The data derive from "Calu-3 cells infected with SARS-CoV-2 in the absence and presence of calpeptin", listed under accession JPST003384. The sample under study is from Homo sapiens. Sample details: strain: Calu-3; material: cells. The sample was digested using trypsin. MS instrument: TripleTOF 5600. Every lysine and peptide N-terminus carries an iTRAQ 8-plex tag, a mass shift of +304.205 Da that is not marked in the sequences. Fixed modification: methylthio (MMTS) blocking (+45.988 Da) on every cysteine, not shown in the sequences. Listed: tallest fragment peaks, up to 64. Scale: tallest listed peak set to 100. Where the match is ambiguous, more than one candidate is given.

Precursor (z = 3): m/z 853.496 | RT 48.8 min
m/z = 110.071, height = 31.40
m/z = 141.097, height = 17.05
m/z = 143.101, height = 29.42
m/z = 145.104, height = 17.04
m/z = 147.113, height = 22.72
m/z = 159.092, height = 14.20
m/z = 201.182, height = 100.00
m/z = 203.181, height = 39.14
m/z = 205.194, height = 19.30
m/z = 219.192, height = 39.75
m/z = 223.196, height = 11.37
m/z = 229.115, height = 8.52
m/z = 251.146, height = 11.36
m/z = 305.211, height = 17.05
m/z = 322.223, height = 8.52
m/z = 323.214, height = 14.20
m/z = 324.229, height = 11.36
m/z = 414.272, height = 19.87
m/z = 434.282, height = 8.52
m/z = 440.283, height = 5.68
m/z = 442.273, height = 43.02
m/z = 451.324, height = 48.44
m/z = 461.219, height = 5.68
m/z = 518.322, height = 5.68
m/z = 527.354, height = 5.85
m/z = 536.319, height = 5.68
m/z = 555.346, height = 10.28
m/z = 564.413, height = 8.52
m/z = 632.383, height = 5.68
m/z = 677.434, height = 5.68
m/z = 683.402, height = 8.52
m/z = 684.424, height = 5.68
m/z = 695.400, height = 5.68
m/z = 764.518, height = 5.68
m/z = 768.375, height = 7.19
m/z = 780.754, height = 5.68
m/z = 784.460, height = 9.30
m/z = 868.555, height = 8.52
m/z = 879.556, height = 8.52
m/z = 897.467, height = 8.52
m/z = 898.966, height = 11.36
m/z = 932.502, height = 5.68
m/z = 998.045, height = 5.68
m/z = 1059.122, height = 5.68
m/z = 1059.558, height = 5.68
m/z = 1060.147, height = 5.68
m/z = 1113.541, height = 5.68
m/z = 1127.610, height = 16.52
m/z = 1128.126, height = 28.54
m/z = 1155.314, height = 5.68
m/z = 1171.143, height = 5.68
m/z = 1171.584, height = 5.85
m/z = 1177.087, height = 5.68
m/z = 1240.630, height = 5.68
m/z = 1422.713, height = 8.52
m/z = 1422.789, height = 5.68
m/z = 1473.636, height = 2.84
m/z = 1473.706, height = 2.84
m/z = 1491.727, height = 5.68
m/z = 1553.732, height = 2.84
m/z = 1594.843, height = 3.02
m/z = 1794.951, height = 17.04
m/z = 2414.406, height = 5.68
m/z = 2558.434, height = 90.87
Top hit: HLQLAIRGDEELDSLIK
How sure: 99%
PTMs: only the fixed ones
Molecular formula: C99[13C]14H192N30[15N]2O34
Cleavages seen: 9 of 16
Precursor neutral mass: 2557.466 Da
Labelled peaks:
ion	m/z
y1	451.324
y2	564.413
y4	764.518
y5	879.556
y5²⁺	440.283
y10	1422.789
y16²⁺	1059.122
b1	442.273
b2	555.346
b3	683.402
b5²⁺	434.282
b13	1794.951
b15²⁺	998.045
b14-H2O²⁺	932.502
a1	414.272
a2	527.354
imm H	110.071